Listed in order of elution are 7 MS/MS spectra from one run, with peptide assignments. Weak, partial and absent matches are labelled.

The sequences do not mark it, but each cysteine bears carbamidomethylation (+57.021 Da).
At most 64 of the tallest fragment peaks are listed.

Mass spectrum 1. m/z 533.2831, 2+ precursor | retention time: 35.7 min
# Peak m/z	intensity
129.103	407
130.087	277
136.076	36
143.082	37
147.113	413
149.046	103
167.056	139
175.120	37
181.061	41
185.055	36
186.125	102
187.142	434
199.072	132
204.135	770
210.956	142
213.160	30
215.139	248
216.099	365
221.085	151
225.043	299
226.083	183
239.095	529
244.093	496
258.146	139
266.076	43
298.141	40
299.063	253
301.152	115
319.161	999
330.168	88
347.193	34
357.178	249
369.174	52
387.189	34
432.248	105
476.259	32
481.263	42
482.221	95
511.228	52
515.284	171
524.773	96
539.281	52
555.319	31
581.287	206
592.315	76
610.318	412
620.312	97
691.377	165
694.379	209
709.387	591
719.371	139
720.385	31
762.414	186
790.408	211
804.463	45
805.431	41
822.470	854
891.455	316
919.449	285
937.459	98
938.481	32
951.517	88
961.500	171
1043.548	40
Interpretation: no confident match

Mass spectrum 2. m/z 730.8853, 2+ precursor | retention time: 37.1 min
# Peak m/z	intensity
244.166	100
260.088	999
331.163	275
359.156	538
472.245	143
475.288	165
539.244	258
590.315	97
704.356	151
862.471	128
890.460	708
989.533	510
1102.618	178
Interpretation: SGDVIVSVNN[Deamidated]QTVK
Confidence: highly likely
Not ruled out: none
Calculated monoisotopic mass: 1459.7518 Da; Cleavages seen: 7 of 13; Protein's organism: Brucella abortus
Ion assignments:
* 260.088 = b3
* 331.163 = a4
* 359.156 = b4
* 472.245 = b5
* 475.288 = y4
* 590.315 = y5
* 704.356 = y6
* 890.460 = y8
* 989.533 = y9
* 1102.618 = y10

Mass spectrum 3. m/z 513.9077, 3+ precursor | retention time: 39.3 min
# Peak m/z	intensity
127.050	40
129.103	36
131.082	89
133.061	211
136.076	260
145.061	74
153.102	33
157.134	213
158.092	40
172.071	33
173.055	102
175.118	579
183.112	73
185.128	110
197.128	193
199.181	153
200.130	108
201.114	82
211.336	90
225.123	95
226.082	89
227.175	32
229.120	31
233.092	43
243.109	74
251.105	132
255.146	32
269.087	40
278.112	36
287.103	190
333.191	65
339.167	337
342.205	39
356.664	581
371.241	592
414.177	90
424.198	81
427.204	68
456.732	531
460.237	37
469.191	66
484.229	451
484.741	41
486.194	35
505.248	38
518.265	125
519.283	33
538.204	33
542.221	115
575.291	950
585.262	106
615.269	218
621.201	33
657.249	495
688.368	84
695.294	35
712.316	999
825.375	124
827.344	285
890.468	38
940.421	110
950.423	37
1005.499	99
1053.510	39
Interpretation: DGNQALIDPMGHDR with an M+1 precursor
Confidence: almost certain
Not ruled out: none
Calculated monoisotopic mass: 1537.6943 Da; Cleavages seen: 10 of 13; Protein's organism: Brucella abortus
Ion assignments:
* 145.061 = a2
* 158.092 = y1-NH3
* 173.055 = b2
* 175.118 = y1
* 269.087 = b3-H2O
* 287.103 = b3
* 356.664 = y6(2+)
* 414.177 = y7(2+)
* 427.204 = y3
* 484.229 = y4
* 486.194 = b5
* 538.204 = int(PMGHD)
* 615.269 = y5
* 695.294 = y6-NH3
* 712.316 = y6
* 827.344 = y7
* 940.421 = y8
* 1053.510 = y9

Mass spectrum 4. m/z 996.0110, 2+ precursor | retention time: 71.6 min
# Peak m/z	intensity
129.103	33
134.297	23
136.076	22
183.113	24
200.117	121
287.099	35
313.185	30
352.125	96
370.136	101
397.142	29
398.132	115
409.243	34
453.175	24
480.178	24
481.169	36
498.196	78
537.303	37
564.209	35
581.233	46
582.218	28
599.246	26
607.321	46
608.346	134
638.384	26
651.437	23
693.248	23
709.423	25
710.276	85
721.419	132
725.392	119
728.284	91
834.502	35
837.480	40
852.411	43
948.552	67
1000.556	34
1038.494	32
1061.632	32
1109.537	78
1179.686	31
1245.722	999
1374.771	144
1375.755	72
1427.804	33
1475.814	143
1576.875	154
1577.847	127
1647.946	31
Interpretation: NGN[Deamidated]GATTEPSLNILAQYVK
Confidence: about even
Not ruled out: N[Deamidated]GNGATTEPSLNILAQYVK - less likely
Protein's organism: Brucella abortus
Ion assignments under the best match:
* 129.103 = y1-H2O
* 136.076 = immonium Y
* 287.099 = b3
* 313.185 = int(LAQ)
* 397.142 = b5-H2O
* 398.132 = b5-NH3
* 409.243 = y3
* 498.196 = b6-H2O
* 537.303 = y4
* 599.246 = b7-H2O
* 608.346 = y5
* 638.384 = int(PSLNIL)
* 721.419 = y6
* 728.284 = b8-H2O
* 834.502 = y7
* 948.552 = y8
* 1061.632 = y9
* 1245.722 = y11
* 1374.771 = y12
* 1475.814 = y13
* 1576.875 = y14

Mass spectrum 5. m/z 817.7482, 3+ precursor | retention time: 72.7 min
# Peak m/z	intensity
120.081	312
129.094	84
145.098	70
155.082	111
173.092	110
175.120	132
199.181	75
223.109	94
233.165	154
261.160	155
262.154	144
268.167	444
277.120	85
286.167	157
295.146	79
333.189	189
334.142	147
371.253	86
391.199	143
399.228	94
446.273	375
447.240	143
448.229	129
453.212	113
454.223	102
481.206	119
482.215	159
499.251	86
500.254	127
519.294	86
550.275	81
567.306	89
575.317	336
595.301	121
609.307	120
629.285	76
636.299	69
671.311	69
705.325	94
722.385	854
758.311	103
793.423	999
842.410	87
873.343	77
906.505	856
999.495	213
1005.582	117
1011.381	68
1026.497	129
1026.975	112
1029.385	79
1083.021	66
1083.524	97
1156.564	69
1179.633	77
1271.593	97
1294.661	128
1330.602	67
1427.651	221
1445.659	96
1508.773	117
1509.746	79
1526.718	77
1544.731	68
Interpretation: ATLIDGAYHDVDSSVLAFEIASR with an M+1 precursor
Confidence: almost certain
Not ruled out: none
Calculated monoisotopic mass: 2449.2125 Da; Cleavages seen: 15 of 22; Protein's organism: Brucella abortus
Ion assignments:
* 120.081 = immonium F
* 145.098 = a2
* 155.082 = b2-H2O
* 173.092 = b2
* 175.120 = y1
* 262.154 = y2
* 268.167 = b3-H2O
* 277.120 = int(FE)
* 333.189 = y3
* 399.228 = int(LIDG)
* 446.273 = y4
* 575.317 = y5
* 636.299 = b12(2+)
* 722.385 = y6
* 793.423 = y7
* 906.505 = y8
* 1005.582 = y9
* 1026.497 = y19(2+)
* 1083.021 = y20(2+)
* 1083.524 = y20(2+) M+1
* 1156.564 = b11
* 1179.633 = y11
* 1271.593 = b12
* 1294.661 = y12
* 1427.651 = b14-H2O
* 1445.659 = b14
* 1508.773 = y14
* 1526.718 = b15-H2O
* 1544.731 = b15

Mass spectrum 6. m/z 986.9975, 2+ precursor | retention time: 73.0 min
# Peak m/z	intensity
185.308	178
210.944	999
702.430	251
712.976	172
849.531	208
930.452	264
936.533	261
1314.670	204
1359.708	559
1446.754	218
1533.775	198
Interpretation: LPN[Deamidated]NSSPYYSFPAFLVR
Confidence: about even
Not ruled out: LPNN[Deamidated]SSPYYSFPAFLVR - less likely
Protein's organism: Brucella abortus
Ion assignments under the best match:
* 702.430 = y6
* 930.452 = y16(2+)
* 936.533 = y8
* 1359.708 = y11
* 1446.754 = y12
* 1533.775 = y13

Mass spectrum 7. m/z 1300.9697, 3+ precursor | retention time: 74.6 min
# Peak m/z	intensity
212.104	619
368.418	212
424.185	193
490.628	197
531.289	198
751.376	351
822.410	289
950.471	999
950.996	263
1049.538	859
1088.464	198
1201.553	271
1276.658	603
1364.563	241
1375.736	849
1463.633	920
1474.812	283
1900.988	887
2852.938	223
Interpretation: FDPNFHQAMFEVPNPDLPNNTVVQVVQAGYAIGDR with an M+1 precursor
Confidence: highly likely
Not ruled out: none
Calculated monoisotopic mass: 3898.8737 Da; Cleavages seen: 12 of 34; Protein's organism: Brucella abortus
Ion assignments:
* 212.104 = int(PN)
* 424.185 = int(PNPD)
* 531.289 = y5
* 751.376 = y7
* 822.410 = y8
* 950.471 = y9
* 950.996 = y18(2+)
* 1049.538 = y10
* 1088.464 = b9
* 1276.658 = y12
* 1364.563 = b11
* 1375.736 = y13
* 1463.633 = b12
* 1474.812 = y14
* 1900.988 = y18

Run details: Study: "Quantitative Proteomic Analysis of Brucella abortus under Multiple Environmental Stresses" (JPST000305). The sample was obtained from Brucella abortus. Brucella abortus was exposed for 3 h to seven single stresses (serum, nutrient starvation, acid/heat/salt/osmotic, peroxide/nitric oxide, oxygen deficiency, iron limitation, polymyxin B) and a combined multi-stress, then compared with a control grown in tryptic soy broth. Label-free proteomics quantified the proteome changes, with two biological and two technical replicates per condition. Sample details: strain: 104-M; material: cells. Peptides were generated by digestion with trypsin. Spectra from Q Exactive.